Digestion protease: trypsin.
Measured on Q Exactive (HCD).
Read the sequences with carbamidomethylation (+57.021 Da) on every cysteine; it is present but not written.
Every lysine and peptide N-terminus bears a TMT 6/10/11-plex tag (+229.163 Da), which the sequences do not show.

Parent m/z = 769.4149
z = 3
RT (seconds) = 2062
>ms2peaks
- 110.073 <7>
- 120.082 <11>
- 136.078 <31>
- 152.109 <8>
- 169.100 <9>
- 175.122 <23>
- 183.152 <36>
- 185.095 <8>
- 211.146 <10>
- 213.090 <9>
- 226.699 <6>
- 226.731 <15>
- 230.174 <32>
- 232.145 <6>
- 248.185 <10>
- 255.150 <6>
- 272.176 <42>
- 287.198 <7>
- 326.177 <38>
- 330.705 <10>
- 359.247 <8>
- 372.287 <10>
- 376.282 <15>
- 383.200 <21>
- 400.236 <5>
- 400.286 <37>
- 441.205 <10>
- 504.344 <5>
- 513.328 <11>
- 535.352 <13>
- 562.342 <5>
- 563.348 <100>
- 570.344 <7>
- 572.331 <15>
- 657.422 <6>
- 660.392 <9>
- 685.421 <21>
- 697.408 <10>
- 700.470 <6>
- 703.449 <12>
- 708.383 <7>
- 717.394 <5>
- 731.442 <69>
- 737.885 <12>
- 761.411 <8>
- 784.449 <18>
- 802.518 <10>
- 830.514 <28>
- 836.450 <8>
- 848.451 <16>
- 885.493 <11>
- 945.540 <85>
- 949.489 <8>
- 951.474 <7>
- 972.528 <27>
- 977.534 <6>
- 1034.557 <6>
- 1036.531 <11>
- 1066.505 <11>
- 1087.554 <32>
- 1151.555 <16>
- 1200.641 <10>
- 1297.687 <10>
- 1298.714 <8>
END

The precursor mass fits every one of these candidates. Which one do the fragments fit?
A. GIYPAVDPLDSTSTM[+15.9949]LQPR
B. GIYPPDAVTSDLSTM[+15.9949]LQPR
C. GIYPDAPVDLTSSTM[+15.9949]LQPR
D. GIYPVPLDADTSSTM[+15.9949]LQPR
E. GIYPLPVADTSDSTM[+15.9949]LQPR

GIYPAVDPLDSTSTM[+15.9949]LQPR, labeled A. The b and y ion matches total 16 for A, 10 for B, 11 for C, 12 for D and 11 for E.

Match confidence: 0.99
Assigned peaks:
* 175.122 = y1
* 272.176 = y2
* 400.236 = y3
* 513.328 = y4
* 761.411 = y6
* 848.451 = y7
* 949.489 = y8
* 1036.531 = y9
* 1151.555 = y10
* 287.198 = b1
* 400.286 = b2
* 563.348 = b3
* 660.392 = b4
* 731.442 = b5
* 830.514 = b6
* 945.540 = b7
* 255.150 = y2-NH3
* 697.408 = y6-CH4SO
* 784.449 = y7-CH4SO
* 885.493 = y8-CH4SO
* 972.528 = y9-CH4SO
* 1087.554 = y10-CH4SO
* 1200.641 = y11-CH4SO
* 1297.687 = y12-CH4SO
* 372.287 = a2
* 535.352 = a3
* 703.449 = a5
* 802.518 = a6
* 169.100 = int. PA
* 183.152 = int. PL-CO
* 185.095 = int. DP-CO
* 211.146 = int. PL
* 213.090 = int. DP
* 326.177 = int. DPL
* 383.200 = int. PAVD
* 441.205 = int. DPLD
* 136.078 = immonium Y
* 230.174 = cleaved tag
Further peaks fit a co-eluting peptide: VENLYEGPLDDQYANAIR (3+, m/z 770.40): y3 359.247, b3 572.331, b4 685.421, b6 977.534, b7 1034.557